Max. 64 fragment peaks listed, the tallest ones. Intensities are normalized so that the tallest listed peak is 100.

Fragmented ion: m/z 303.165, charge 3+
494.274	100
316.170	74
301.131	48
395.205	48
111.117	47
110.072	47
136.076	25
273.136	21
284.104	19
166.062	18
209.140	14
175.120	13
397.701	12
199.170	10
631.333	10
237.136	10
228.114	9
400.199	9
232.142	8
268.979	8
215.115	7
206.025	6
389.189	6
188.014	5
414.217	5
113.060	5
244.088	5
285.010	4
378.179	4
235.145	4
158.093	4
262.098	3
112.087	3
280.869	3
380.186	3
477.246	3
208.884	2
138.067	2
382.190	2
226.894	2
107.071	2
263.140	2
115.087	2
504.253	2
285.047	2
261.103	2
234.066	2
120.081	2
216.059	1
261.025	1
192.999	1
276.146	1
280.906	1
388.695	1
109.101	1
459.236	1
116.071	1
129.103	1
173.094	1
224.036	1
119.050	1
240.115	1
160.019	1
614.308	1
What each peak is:
175.120 y1 +R
232.142 y2 +G
395.205 y3 +Y
494.274 y4 +V
631.333 y5 +H
316.170 y5^2+
397.701 y6^2+ +Y
414.217 b3 +IYH
158.093 y1-NH3
215.115 y2-NH3
378.179 y3-NH3
477.246 y4-NH3
614.308 y5-NH3
389.189 y6-NH3^2+
209.140 int HV-CO
235.145 int VY-CO
237.136 int HV
263.140 int VY
273.136 int YH-CO
301.131 int YH
400.199 int YHV
110.072 imm. H
112.087 imm. R-NH3
136.076 imm. Y
Plausible peptides:
  IYHVYGR | confident
Chemical formula: C43H62N12O10; Calculated monoisotopic mass: 906.4712 Da; Intensity explained: 72%; Cleavages seen: 6 of 6; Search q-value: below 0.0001; Taxon: Saccharomyces cerevisiae; Measured neutral mass: 906.473 Da; Residues the ladder does not order: none

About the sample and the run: Species: Saccharomyces cerevisiae. Experimental condition: material: mitochondria; genotype: wild type; method: Orbitrap Exploris 480, DDA positive mode. The digesting enzyme was trypsin. Fragmentation was done with HCD.